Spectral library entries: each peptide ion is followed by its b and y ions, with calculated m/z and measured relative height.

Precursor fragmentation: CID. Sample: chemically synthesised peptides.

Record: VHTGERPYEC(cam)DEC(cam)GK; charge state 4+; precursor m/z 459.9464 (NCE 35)
768.265 -> I=6 (y6)
750.298 -> I=3 (y12^2)
737.307 -> I=3 (b12^2)
672.786 -> I=20 (b11^2)
615.272 -> I=25 (b10^2)
608.234 -> I=43 (y5)
579.216 -> I=2 (y9^2)
564.224 -> I=4 (b14^3)
545.217 -> I=11 (b13^3)
535.257 -> I=100 (b9^2)
534.217 -> I=5 (y13^3)
530.689 -> I=2 (y8^2)
524.246 -> I=2 (b5)
493.208 -> I=41 (y4)
491.874 -> I=30 (b12^3)
470.735 -> I=25 (b8^2)
449.157 -> I=58 (y7^2)
438.513 -> I=8 (y10^3)
410.517 -> I=57 (b10^3)
395.204 -> I=10 (b4)
389.204 -> I=2 (b7^2)
384.636 -> I=23 (y6^2)
364.165 -> I=34 (y3)
357.174 -> I=27 (b9^3)
340.677 -> I=8 (b6^2)
338.182 -> I=2 (b3)
314.159 -> I=1 (b8^3)
304.621 -> I=8 (y5^2)
262.627 -> I=1 (b5^2)
247.107 -> I=2 (y4^2)
237.135 -> I=2 (b2)
204.134 -> I=5 (y2)
147.113 -> I=2 (y1)

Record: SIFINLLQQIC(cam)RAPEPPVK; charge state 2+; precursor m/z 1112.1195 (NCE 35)
1881.005 -> I=1 (b16)
1783.952 -> I=100 (b15)
1762.963 -> I=3 (y15)
1648.920 -> I=4 (y14)
1557.857 -> I=34 (b13)
1535.836 -> I=11 (y13)
1486.820 -> I=20 (b12)
1422.752 -> I=13 (y12)
1330.719 -> I=3 (b11)
1294.694 -> I=13 (y11)
1170.688 -> I=4 (b10)
1166.635 -> I=15 (y10)
1068.604 -> I=8 (y18^2)
1057.604 -> I=6 (b9)
1053.551 -> I=23 (y9)
1039.067 -> I=11 (b18^2)
1012.062 -> I=11 (y17^2)
989.533 -> I=4 (b17^2)
941.006 -> I=3 (b16^2)
938.527 -> I=7 (y16^2)
893.520 -> I=15 (y8)
892.480 -> I=1 (b15^2)
881.985 -> I=8 (y15^2)
827.958 -> I=3 (b14^2)
824.964 -> I=4 (y14^2)
801.487 -> I=3 (b7)
768.422 -> I=4 (y13^2)
743.914 -> I=7 (b12^2)
737.419 -> I=14 (y7)
711.880 -> I=1 (y12^2)
688.403 -> I=4 (b6)
666.382 -> I=20 (y6)
583.821 -> I=1 (y10^2)
575.319 -> I=3 (b5)
569.329 -> I=3 (y5)
461.276 -> I=1 (b4)
440.287 -> I=83 (y4)
348.192 -> I=1 (b3)
343.234 -> I=4 (y3)

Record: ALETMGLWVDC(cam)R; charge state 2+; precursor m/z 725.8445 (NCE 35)
1276.570 -> I=3 (b11)
1266.561 -> I=3 (y10)
1137.518 -> I=15 (y9)
1116.539 -> I=7 (b10)
1036.470 -> I=11 (y8)
1001.512 -> I=14 (b9)
905.430 -> I=56 (y7)
902.444 -> I=16 (b8)
848.408 -> I=13 (y6)
735.324 -> I=38 (y5)
716.365 -> I=100 (b7)
690.326 -> I=5 (y11^2)
633.784 -> I=11 (y10^2)
603.281 -> I=6 (b6)
569.263 -> I=4 (y9^2)
549.245 -> I=22 (y4)
546.259 -> I=11 (b5)
518.739 -> I=2 (y8^2)
453.219 -> I=5 (y7^2)
450.177 -> I=20 (y3)
424.708 -> I=2 (y6^2)
415.219 -> I=4 (b4)
335.150 -> I=19 (y2)
314.171 -> I=2 (b3)

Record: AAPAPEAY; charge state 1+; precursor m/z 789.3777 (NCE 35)
718.341 -> I=1 (y7)
647.304 -> I=100 (y6)
608.304 -> I=35 (b7)
550.251 -> I=2 (y5)
537.267 -> I=5 (b6)
479.214 -> I=50 (y4)

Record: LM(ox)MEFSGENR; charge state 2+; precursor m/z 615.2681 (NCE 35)
1116.445 -> I=1 (y9)
1055.417 -> I=1 (b9)
969.409 -> I=100 (y8)
941.374 -> I=4 (b8)
838.369 -> I=27 (y7)
755.310 -> I=5 (b6)
709.326 -> I=42 (y6)
668.278 -> I=8 (b5)
562.258 -> I=32 (y5)
558.726 -> I=17 (y9^2)
521.210 -> I=16 (b4)
485.208 -> I=2 (y8^2)
475.226 -> I=18 (y4)
418.204 -> I=3 (y3)
392.167 -> I=8 (b3)
289.162 -> I=7 (y2)
261.127 -> I=22 (b2)

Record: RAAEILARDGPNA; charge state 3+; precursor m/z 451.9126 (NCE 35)
813.421 -> I=2 (y8)
725.430 -> I=1 (b7)
700.337 -> I=16 (y7)
654.393 -> I=10 (b6)
632.841 -> I=100 (b12^2)
629.300 -> I=7 (y6)
599.315 -> I=3 (y12^2)
575.820 -> I=25 (b11^2)
563.796 -> I=5 (y11^2)
541.309 -> I=65 (b5)
528.278 -> I=48 (y10^2)
527.294 -> I=69 (b10^2)
498.783 -> I=10 (b9^2)
473.199 -> I=8 (y5)
441.269 -> I=36 (b8^2)
428.225 -> I=15 (b4)
407.214 -> I=42 (y8^2)
363.219 -> I=25 (b7^2)
358.172 -> I=5 (y4)
350.672 -> I=7 (y7^2)
327.700 -> I=45 (b6^2)
315.154 -> I=2 (y6^2)
301.151 -> I=16 (y3)
271.158 -> I=5 (b5^2)

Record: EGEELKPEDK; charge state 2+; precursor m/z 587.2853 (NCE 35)
1044.521 -> I=1 (y9)
1027.458 -> I=35 (b9)
987.499 -> I=2 (y8)
912.431 -> I=31 (b8)
858.457 -> I=18 (y7)
783.388 -> I=3 (b7)
729.414 -> I=38 (y6)
686.336 -> I=11 (b6)
616.330 -> I=38 (y5)
558.241 -> I=21 (b5)
522.764 -> I=70 (y9^2)
514.233 -> I=2 (b9^2)
494.253 -> I=19 (y8^2)
488.235 -> I=100 (y4)
456.719 -> I=2 (b8^2)
445.157 -> I=7 (b4)
429.732 -> I=8 (y7^2)
391.182 -> I=2 (y3)
365.211 -> I=3 (y6^2)
316.114 -> I=5 (b3)
262.140 -> I=32 (y2)
187.071 -> I=2 (b2)

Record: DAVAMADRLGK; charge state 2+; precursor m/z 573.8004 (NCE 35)
1000.488 -> I=14 (b10)
960.530 -> I=5 (y9)
943.467 -> I=19 (b9)
861.461 -> I=100 (y8)
830.383 -> I=12 (b8)
790.424 -> I=80 (y7)
674.281 -> I=14 (b7)
659.383 -> I=73 (y6)
588.346 -> I=23 (y5)
559.254 -> I=9 (b6)
516.287 -> I=54 (y10^2)
500.748 -> I=2 (b10^2)
488.217 -> I=15 (b5)
480.768 -> I=46 (y9^2)
473.319 -> I=54 (y4)
472.237 -> I=5 (b9^2)
431.234 -> I=50 (y8^2)
395.716 -> I=9 (y7^2)
357.177 -> I=30 (b4)
330.195 -> I=2 (y6^2)
317.218 -> I=6 (y3)
286.140 -> I=39 (b3)
204.134 -> I=6 (y2)
187.071 -> I=17 (b2)

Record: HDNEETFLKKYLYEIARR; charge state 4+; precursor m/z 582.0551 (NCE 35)
1114.516 -> I=3 (b9)
986.421 -> I=15 (b8)
962.478 -> I=2 (b15^2)
915.517 -> I=12 (y14^2)
905.936 -> I=12 (b14^2)
873.337 -> I=19 (b7)
850.996 -> I=18 (y13^2)
841.415 -> I=3 (b13^2)
807.447 -> I=4 (y6)
800.472 -> I=23 (y12^2)
759.883 -> I=15 (b12^2)
730.051 -> I=100 (y17^3)
726.938 -> I=60 (y11^2)
726.269 -> I=15 (b6)
717.701 -> I=18 (b17^3)
703.341 -> I=3 (b11^2)
691.709 -> I=42 (y16^3)
670.396 -> I=44 (y10^2)
665.667 -> I=2 (b16^3)
653.695 -> I=10 (y15^3)
644.384 -> I=4 (y5)
641.988 -> I=6 (b15^3)
625.221 -> I=22 (b5)
621.809 -> I=7 (b10^2)
610.681 -> I=15 (y14^3)
606.348 -> I=95 (y9^2)
604.293 -> I=2 (b14^3)
567.666 -> I=85 (y13^3)
561.279 -> I=11 (b13^3)
557.762 -> I=17 (b9^2)
542.301 -> I=55 (y8^2)
533.984 -> I=24 (y12^3)
515.341 -> I=9 (y4)
506.924 -> I=3 (b12^3)
496.179 -> I=9 (b4)
493.714 -> I=3 (b8^2)
484.961 -> I=18 (y11^3)
469.230 -> I=2 (b11^3)
460.769 -> I=9 (y7^2)
447.266 -> I=9 (y10^3)
437.172 -> I=1 (b7^2)
404.227 -> I=6 (y6^2)
402.257 -> I=6 (y3)
367.136 -> I=2 (b3)
363.638 -> I=3 (b6^2)
331.220 -> I=1 (y2)
322.696 -> I=2 (y5^2)
313.114 -> I=2 (b5^2)
258.174 -> I=16 (y4^2)
253.093 -> I=7 (b2)
201.632 -> I=2 (y3^2)
175.119 -> I=4 (y1)